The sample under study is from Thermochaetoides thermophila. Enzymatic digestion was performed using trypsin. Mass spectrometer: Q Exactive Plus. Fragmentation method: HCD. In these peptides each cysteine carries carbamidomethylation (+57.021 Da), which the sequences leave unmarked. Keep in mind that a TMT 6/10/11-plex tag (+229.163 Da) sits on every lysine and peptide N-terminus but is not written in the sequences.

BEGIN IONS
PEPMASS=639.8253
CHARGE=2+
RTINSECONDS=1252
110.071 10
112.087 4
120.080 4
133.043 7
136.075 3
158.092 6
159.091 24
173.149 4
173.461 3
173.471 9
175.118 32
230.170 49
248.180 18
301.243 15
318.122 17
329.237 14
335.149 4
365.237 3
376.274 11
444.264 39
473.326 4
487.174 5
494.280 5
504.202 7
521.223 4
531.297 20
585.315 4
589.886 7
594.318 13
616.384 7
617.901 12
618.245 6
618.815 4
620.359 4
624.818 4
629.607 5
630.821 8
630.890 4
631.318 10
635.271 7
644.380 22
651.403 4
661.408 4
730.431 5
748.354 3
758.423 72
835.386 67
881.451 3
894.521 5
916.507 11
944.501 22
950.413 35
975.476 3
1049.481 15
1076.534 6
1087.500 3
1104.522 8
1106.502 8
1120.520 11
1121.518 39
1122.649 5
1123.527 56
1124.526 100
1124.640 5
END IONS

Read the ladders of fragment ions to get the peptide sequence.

Precursor m/z = 639.8253, charge = 2+, neutral mass = 1277.636 Da.

Take water plus a proton (19.018) as the start and read the y series from the C-terminus:
y1 175.118: +156.100 = R
y2 335.149: +160.031 = C(+57.02)
y3 521.223: +186.074 = W
y4 635.271: +114.048 = N
y5 748.354: +113.083 = L/I
y6 835.386: +87.032 = S
y7 950.413: +115.027 = D
Gap from the last y ion to MH+: 328.23 = V with the terminal +229.16

b ions in order from the N-terminus, measured from a proton (1.007):
b1 329.237: +328.230 = V with the terminal +229.16
b2 444.264: +115.027 = D
b3 531.297: +87.033 = S
b4 644.380: +113.083 = L/I
b5 758.423: +114.043 = N
b6 944.501: +186.078 = W
b7 1104.522: +160.021 = C(+57.02)
Delta mass, final b ion to full peptide (MH+ minus water): 156.11 = R

So the match is VDSINWCR, and its mass works out to 1277.639 Da. These steps cannot tell L from I.

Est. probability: 99%
Ions assigned: imm(R-NH3) at 112.09 | imm(C(cam)) at 133.04 | y1-NH3 at 158.09 | imm(W) at 159.09 | y1 at 175.12 | cleaved tag at 230.17 | a1 at 301.24 | y2-NH3 at 318.12 | b1 at 329.24 | y2 at 335.15 | b2 at 444.26 | y3-NH3 at 504.20 | y3 at 521.22 | b3 at 531.30 | a4 at 616.38 | y4-NH3 at 618.25 | precursor-H2O++ at 630.82 | precursor-NH3++ at 631.32 | y4 at 635.27 | b4 at 644.38 | a5 at 730.43 | y5 at 748.35 | b5 at 758.42 | y6 at 835.39 | a6 at 916.51 | b6 at 944.50 | y7 at 950.41 | a7 at 1076.53 | b7-NH3 at 1087.50 | b7 at 1104.52